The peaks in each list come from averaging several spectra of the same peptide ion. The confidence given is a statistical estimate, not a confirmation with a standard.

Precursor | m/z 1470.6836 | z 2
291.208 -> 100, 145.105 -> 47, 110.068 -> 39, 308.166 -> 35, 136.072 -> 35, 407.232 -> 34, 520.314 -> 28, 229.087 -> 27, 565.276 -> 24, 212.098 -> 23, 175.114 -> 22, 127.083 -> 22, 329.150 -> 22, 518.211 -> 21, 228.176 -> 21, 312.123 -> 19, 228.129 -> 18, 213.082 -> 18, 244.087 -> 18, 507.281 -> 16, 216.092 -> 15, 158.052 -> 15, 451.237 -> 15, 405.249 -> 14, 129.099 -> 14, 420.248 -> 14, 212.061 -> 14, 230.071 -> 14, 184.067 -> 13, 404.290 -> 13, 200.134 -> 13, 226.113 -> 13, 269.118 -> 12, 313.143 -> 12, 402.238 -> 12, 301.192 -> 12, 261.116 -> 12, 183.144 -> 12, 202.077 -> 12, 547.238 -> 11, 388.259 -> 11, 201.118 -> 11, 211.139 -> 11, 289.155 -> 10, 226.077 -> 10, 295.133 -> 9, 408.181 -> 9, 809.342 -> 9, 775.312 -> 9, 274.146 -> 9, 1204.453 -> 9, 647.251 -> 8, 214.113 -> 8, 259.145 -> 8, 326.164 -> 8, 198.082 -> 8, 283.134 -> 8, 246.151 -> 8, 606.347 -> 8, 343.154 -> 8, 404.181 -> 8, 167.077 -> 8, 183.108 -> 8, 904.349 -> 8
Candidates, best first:
* [iTRAQ4plex]-YVLPYFLNNNENDIYDEDNC[Carbamidomethyl]K[iTRAQ4plex]: 90%
Modified residues: an iTRAQ 4-plex tag on the N-terminus, carbamidomethylation on C20 and an iTRAQ 4-plex tag on K21
Molecular formula: C125[13C]6H190N30[15N]2O43S
Calculated monoisotopic mass: 2939.3527 Da
Share of listed intensity explained: 33%
Backbone bonds with an ion: 7 of 20
Residues the ladder does not order: P4-D16, E17-D18
Annotated peaks:
291.208 -> 100 = y1, 145.105 -> 47 = cleaved tag, 110.068 -> 39 = ?, 308.166 -> 35 = b1, 136.072 -> 35 = immonium Y, 407.232 -> 34 = b2, 520.314 -> 28 = b3, 229.087 -> 27 = ?, 565.276 -> 24 = y3, 212.098 -> 23 = ?, 175.114 -> 22 = ?, 127.083 -> 22 = ?, 329.150 -> 22 = ?, 518.211 -> 21 = ?, 228.176 -> 21 = ?, 312.123 -> 19 = ?, 228.129 -> 18 = ?, 213.082 -> 18 = ?, 244.087 -> 18 = ?, 507.281 -> 16 = ?, 216.092 -> 15 = ?, 158.052 -> 15 = ?, 451.237 -> 15 = y2, 405.249 -> 14 = ?, 129.099 -> 14 = ?, 420.248 -> 14 = ?, 212.061 -> 14 = ?, 230.071 -> 14 = ?, 184.067 -> 13 = ?, 404.290 -> 13 = ?, 200.134 -> 13 = ?, 226.113 -> 13 = ?, 269.118 -> 12 = ?, 313.143 -> 12 = ?, 402.238 -> 12 = ?, 301.192 -> 12 = ?, 261.116 -> 12 = ?, 183.144 -> 12 = ?, 202.077 -> 12 = ?, 547.238 -> 11 = ?, 388.259 -> 11 = ?, 201.118 -> 11 = ?, 211.139 -> 11 = ?, 289.155 -> 10 = ?, 226.077 -> 10 = ?, 295.133 -> 9 = ?, 408.181 -> 9 = internal PYF, 809.342 -> 9 = y5, 775.312 -> 9 = ?, 274.146 -> 9 = ?, 1204.453 -> 9 = ?, 647.251 -> 8 = ?, 214.113 -> 8 = ?, 259.145 -> 8 = ?, 326.164 -> 8 = ?, 198.082 -> 8 = ?, 283.134 -> 8 = ?, 246.151 -> 8 = ?, 606.347 -> 8 = ?, 343.154 -> 8 = internal NDI, 404.181 -> 8 = ?, 167.077 -> 8 = ?, 183.108 -> 8 = ?, 904.349 -> 8 = ?

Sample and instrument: Sample origin: Plasmodium falciparum. Ion dissociation was performed by HCD.